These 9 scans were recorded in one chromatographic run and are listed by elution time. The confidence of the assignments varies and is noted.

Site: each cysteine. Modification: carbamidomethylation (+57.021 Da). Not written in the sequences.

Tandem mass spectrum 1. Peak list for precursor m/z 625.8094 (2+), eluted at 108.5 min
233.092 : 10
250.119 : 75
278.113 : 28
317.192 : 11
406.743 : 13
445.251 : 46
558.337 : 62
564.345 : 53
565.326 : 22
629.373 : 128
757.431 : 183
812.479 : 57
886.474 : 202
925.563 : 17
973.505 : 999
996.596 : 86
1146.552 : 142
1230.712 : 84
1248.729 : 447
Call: NYSEQAIQAAR
Est. probability: 99%
Modifications: none
Chemical formula: C52H83N17O19
Mass error: -0.7 ppm
Matched intensity: 65%
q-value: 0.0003
Fragment assignments:
233.092 : 10 n/a
250.119 : 75 a2
278.113 : 28 b2
317.192 : 11 y3
406.743 : 13 n/a
445.251 : 46 y4
558.337 : 62 y5
564.345 : 53 n/a
565.326 : 22 n/a
629.373 : 128 y6
757.431 : 183 y7
812.479 : 57 n/a
886.474 : 202 y8
925.563 : 17 n/a
973.505 : 999 y9
996.596 : 86 n/a
1146.552 : 142 n/a
1230.712 : 84 n/a
1248.729 : 447 n/a

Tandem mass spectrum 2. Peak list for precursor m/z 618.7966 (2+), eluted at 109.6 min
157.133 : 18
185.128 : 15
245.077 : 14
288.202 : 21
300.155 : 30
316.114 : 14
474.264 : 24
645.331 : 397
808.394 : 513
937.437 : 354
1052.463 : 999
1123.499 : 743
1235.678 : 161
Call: IADEYGNGEIR
Est. probability: 99%
Modifications: none
Chemical formula: C52H81N15O20
Mass error: +0.3 ppm
Matched intensity: 95%
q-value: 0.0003
Fragment assignments:
157.133 : 18 a2
185.128 : 15 b2
245.077 : 14 internal-DE
288.202 : 21 y2
300.155 : 30 b3
316.114 : 14 internal-ADE
474.264 : 24 y4
645.331 : 397 y6
808.394 : 513 y7
937.437 : 354 y8
1052.463 : 999 y9
1123.499 : 743 y10
1235.678 : 161 n/a

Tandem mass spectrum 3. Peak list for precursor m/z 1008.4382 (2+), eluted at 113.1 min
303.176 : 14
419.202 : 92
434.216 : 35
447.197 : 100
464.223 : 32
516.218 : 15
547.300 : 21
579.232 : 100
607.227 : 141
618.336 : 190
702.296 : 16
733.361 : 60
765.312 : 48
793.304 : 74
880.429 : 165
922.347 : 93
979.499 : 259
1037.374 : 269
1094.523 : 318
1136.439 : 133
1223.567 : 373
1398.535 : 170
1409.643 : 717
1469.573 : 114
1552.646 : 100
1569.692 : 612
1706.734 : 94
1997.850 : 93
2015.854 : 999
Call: [Gln->pyro-Glu]-QPTHCWEDVFDAIMGAR
Est. probability: 99%
Modifications: cyclisation to pyroglutamate on the N-terminus
Chemical formula: C88H126N24O27S2
Mass error: -2.3 ppm
Matched intensity: 86%
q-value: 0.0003
Fragment assignments:
303.176 : 14 y3
419.202 : 92 a4
434.216 : 35 y4
447.197 : 100 b4
464.223 : 32 n/a
516.218 : 15 n/a
547.300 : 21 y5
579.232 : 100 a5
607.227 : 141 b5
618.336 : 190 y6
702.296 : 16 n/a
733.361 : 60 y7
765.312 : 48 a6
793.304 : 74 b6
880.429 : 165 y8
922.347 : 93 b7
979.499 : 259 y9
1037.374 : 269 b8
1094.523 : 318 y10
1136.439 : 133 b9
1223.567 : 373 y11
1398.535 : 170 b11
1409.643 : 717 y12
1469.573 : 114 b12
1552.646 : 100 y13-NH3
1569.692 : 612 n/a
1706.734 : 94 y14
1997.850 : 93 n/a
2015.854 : 999 prec

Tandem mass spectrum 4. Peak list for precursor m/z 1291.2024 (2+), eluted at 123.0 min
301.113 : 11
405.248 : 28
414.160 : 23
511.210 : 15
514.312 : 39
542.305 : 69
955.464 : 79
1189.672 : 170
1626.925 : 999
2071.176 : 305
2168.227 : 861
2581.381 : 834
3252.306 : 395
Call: [Acetyl]-AEGNPPPLHPVLQPLSFLLGTWR
Est. probability: 60%
Also possible: none of these, probability 40%
Fragment assignments:
301.113 : 11 internal-EGN
405.248 : 28 internal-PPPL
414.160 : 23 b4
511.210 : 15 b5
514.312 : 39 n/a
542.305 : 69 internal-PPPLH
955.464 : 79 b9
1189.672 : 170 y10
1626.925 : 999 y14
2071.176 : 305 y18
2168.227 : 861 y19
2581.381 : 834 prec
3252.306 : 395 n/a

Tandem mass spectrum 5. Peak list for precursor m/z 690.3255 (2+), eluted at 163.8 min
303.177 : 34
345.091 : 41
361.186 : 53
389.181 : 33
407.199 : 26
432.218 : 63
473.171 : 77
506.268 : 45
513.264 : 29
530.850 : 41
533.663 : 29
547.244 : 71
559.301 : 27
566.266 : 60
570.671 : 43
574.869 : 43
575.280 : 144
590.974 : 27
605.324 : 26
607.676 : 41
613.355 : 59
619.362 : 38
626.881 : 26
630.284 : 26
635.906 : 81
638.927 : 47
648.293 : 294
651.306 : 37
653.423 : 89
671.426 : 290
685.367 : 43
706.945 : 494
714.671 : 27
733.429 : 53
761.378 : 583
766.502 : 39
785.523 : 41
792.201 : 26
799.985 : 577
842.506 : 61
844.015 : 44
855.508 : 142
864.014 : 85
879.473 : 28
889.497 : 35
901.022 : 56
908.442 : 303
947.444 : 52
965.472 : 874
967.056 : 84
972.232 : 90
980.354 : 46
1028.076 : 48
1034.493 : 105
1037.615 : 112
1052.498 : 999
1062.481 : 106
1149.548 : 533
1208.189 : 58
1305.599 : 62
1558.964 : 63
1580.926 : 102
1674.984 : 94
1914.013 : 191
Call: [Acetyl]-STPSGFLTDEQR
Est. probability: 99%
Modifications: acetylation on the N-terminus
Chemical formula: C58H90N16O23
Mass error: -0.0 ppm
Matched intensity: 51%
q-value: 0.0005
Fragment assignments:
303.177 : 34 y2
345.091 : 41 n/a
361.186 : 53 n/a
389.181 : 33 internal-PSGF
407.199 : 26 n/a
432.218 : 63 y3
473.171 : 77 n/a
506.268 : 45 n/a
513.264 : 29 n/a
530.850 : 41 n/a
533.663 : 29 n/a
547.244 : 71 y4
559.301 : 27 n/a
566.266 : 60 y10-H2O++
570.671 : 43 n/a
574.869 : 43 n/a
575.280 : 144 y10++
590.974 : 27 n/a
605.324 : 26 n/a
607.676 : 41 n/a
613.355 : 59 n/a
619.362 : 38 n/a
626.881 : 26 n/a
630.284 : 26 y5-H2O
635.906 : 81 n/a
638.927 : 47 n/a
648.293 : 294 y5
651.306 : 37 n/a
653.423 : 89 n/a
671.426 : 290 n/a
685.367 : 43 n/a
706.945 : 494 n/a
714.671 : 27 n/a
733.429 : 53 n/a
761.378 : 583 y6
766.502 : 39 n/a
785.523 : 41 n/a
792.201 : 26 n/a
799.985 : 577 n/a
842.506 : 61 n/a
844.015 : 44 n/a
855.508 : 142 n/a
864.014 : 85 n/a
879.473 : 28 n/a
889.497 : 35 n/a
901.022 : 56 n/a
908.442 : 303 y7
947.444 : 52 y8-H2O
965.472 : 874 y8
967.056 : 84 n/a
972.232 : 90 n/a
980.354 : 46 n/a
1028.076 : 48 n/a
1034.493 : 105 y9-H2O
1037.615 : 112 n/a
1052.498 : 999 y9
1062.481 : 106 n/a
1149.548 : 533 y10
1208.189 : 58 n/a
1305.599 : 62 n/a
1558.964 : 63 n/a
1580.926 : 102 n/a
1674.984 : 94 n/a
1914.013 : 191 n/a

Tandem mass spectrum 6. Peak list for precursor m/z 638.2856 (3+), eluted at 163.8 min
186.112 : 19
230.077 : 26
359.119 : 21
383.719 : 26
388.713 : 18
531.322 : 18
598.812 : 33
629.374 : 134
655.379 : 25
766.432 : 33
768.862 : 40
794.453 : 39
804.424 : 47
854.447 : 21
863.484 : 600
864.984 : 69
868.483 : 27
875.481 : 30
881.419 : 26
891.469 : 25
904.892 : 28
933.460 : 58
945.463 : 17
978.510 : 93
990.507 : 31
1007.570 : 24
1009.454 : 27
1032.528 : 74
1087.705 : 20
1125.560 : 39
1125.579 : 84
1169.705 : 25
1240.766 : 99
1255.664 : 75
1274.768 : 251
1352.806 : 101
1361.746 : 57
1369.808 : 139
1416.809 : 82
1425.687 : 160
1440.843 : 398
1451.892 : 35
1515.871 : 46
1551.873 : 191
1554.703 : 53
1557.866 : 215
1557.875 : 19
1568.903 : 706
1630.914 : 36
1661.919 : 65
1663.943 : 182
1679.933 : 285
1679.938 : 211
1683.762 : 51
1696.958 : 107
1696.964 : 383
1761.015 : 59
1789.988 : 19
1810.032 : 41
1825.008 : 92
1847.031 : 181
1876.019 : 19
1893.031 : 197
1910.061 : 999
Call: NDEEGGDAFDPHGLQVGR
Est. probability: 99%
Modifications: none
Chemical formula: C79H117N25O31
Mass error: +0.1 ppm
Matched intensity: 18%
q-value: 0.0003
Fragment assignments:
186.112 : 19 n/a
230.077 : 26 b2
359.119 : 21 b3
383.719 : 26 y7++
388.713 : 18 n/a
531.322 : 18 n/a
598.812 : 33 y11++
629.374 : 134 y6
655.379 : 25 n/a
766.432 : 33 y7
768.862 : 40 y15-H2O++
794.453 : 39 n/a
804.424 : 47 n/a
854.447 : 21 n/a
863.484 : 600 y8
864.984 : 69 n/a
868.483 : 27 n/a
875.481 : 30 n/a
881.419 : 26 n/a
891.469 : 25 n/a
904.892 : 28 n/a
933.460 : 58 n/a
945.463 : 17 n/a
978.510 : 93 y9
990.507 : 31 n/a
1007.570 : 24 n/a
1009.454 : 27 n/a
1032.528 : 74 n/a
1087.705 : 20 n/a
1125.560 : 39 n/a
1125.579 : 84 y10
1169.705 : 25 n/a
1240.766 : 99 n/a
1255.664 : 75 n/a
1274.768 : 251 n/a
1352.806 : 101 n/a
1361.746 : 57 n/a
1369.808 : 139 n/a
1416.809 : 82 n/a
1425.687 : 160 y14
1440.843 : 398 n/a
1451.892 : 35 n/a
1515.871 : 46 n/a
1551.873 : 191 n/a
1554.703 : 53 n/a
1557.866 : 215 n/a
1557.875 : 19 n/a
1568.903 : 706 n/a
1630.914 : 36 n/a
1661.919 : 65 n/a
1663.943 : 182 n/a
1679.933 : 285 n/a
1679.938 : 211 n/a
1683.762 : 51 y16
1696.958 : 107 n/a
1696.964 : 383 n/a
1761.015 : 59 n/a
1789.988 : 19 n/a
1810.032 : 41 n/a
1825.008 : 92 n/a
1847.031 : 181 n/a
1876.019 : 19 n/a
1893.031 : 197 n/a
1910.061 : 999 n/a

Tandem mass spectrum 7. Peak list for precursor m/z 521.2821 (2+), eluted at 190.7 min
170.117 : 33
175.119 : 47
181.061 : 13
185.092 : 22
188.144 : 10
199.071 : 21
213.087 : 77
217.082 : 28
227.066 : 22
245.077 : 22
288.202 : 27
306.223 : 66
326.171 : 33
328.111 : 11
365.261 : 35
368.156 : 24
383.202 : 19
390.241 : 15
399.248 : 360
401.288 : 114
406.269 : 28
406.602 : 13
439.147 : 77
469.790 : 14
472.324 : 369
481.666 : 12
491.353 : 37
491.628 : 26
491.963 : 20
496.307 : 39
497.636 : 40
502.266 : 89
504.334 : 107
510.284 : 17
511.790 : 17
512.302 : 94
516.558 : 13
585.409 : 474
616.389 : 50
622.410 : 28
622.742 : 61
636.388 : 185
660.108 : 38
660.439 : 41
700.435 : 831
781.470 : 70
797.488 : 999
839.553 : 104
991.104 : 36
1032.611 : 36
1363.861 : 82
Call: EDPDLALLR
Est. probability: 99%
Modifications: none
Chemical formula: C45H76N12O16
Mass error: -0.6 ppm
Matched intensity: 70%
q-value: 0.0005
Fragment assignments:
170.117 : 33 n/a
175.119 : 47 y1
181.061 : 13 n/a
185.092 : 22 internal-DP-CO
188.144 : 10 n/a
199.071 : 21 n/a
213.087 : 77 internal-DP
217.082 : 28 a2
227.066 : 22 b2-H2O
245.077 : 22 b2
288.202 : 27 y2
306.223 : 66 n/a
326.171 : 33 internal-PDL
328.111 : 11 internal-DPD
365.261 : 35 n/a
368.156 : 24 n/a
383.202 : 19 n/a
390.241 : 15 y7-H2O++
399.248 : 360 y7++
401.288 : 114 y3
406.269 : 28 n/a
406.602 : 13 n/a
439.147 : 77 b4-H2O
469.790 : 14 n/a
472.324 : 369 y4
481.666 : 12 n/a
491.353 : 37 n/a
491.628 : 26 n/a
491.963 : 20 n/a
496.307 : 39 n/a
497.636 : 40 n/a
502.266 : 89 n/a
504.334 : 107 n/a
510.284 : 17 n/a
511.790 : 17 n/a
512.302 : 94 n/a
516.558 : 13 n/a
585.409 : 474 y5
616.389 : 50 n/a
622.410 : 28 n/a
622.742 : 61 n/a
636.388 : 185 n/a
660.108 : 38 n/a
660.439 : 41 n/a
700.435 : 831 y6
781.470 : 70 n/a
797.488 : 999 y7
839.553 : 104 n/a
991.104 : 36 n/a
1032.611 : 36 n/a
1363.861 : 82 n/a

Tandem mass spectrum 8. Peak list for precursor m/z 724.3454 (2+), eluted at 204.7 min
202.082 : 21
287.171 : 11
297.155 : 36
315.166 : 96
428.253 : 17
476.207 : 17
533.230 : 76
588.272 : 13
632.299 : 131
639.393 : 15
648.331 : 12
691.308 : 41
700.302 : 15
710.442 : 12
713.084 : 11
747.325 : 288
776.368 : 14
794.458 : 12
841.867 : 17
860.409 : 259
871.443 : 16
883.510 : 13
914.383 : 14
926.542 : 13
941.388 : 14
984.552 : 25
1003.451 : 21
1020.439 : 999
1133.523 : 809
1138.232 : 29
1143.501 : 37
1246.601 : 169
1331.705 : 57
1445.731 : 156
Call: NSLLCIDVGGEDR
Est. probability: 99%
Modifications: only the fixed ones
Chemical formula: C58H98N18O23S
Mass error: -0.7 ppm
Matched intensity: 84%
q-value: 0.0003
Fragment assignments:
202.082 : 21 b2
287.171 : 11 a3
297.155 : 36 b3-H2O
315.166 : 96 b3
428.253 : 17 b4
476.207 : 17 y4
533.230 : 76 y5
588.272 : 13 n/a
632.299 : 131 y6
639.393 : 15 n/a
648.331 : 12 n/a
691.308 : 41 n/a
700.302 : 15 n/a
710.442 : 12 n/a
713.084 : 11 n/a
747.325 : 288 y7
776.368 : 14 n/a
794.458 : 12 n/a
841.867 : 17 n/a
860.409 : 259 y8
871.443 : 16 n/a
883.510 : 13 n/a
914.383 : 14 n/a
926.542 : 13 n/a
941.388 : 14 n/a
984.552 : 25 n/a
1003.451 : 21 n/a
1020.439 : 999 y9
1133.523 : 809 y10
1138.232 : 29 n/a
1143.501 : 37 n/a
1246.601 : 169 y11
1331.705 : 57 n/a
1445.731 : 156 n/a

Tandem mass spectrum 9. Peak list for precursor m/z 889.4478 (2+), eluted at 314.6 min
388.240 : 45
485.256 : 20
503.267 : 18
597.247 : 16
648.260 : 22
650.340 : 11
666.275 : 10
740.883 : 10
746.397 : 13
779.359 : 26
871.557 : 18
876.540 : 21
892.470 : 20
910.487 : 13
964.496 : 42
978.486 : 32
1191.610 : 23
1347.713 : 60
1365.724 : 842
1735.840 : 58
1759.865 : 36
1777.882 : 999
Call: [Gln->pyro-Glu]-QSVDPSSIAFLFDGRR
Est. probability: 90%
Modifications: cyclisation to pyroglutamate on the N-terminus
Chemical formula: C79H120N22O25
Mass error: +0.9 ppm
Matched intensity: 91%
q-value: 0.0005
Fragment assignments:
388.240 : 45 y3
485.256 : 20 y4-H2O
503.267 : 18 y4
597.247 : 16 b6
648.260 : 22 n/a
650.340 : 11 y5
666.275 : 10 b7-H2O
740.883 : 10 y13++
746.397 : 13 y6-NH3
779.359 : 26 b8-H2O
871.557 : 18 n/a
876.540 : 21 n/a
892.470 : 20 y7-H2O
910.487 : 13 y7
964.496 : 42 y8-NH3
978.486 : 32 n/a
1191.610 : 23 n/a
1347.713 : 60 y12-H2O
1365.724 : 842 y12
1735.840 : 58 n/a
1759.865 : 36 n/a
1777.882 : 999 prec

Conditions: Derived from Physcomitrium patens. The peptides result from digestion with trypsin. MS used: LTQ Orbitrap Velos.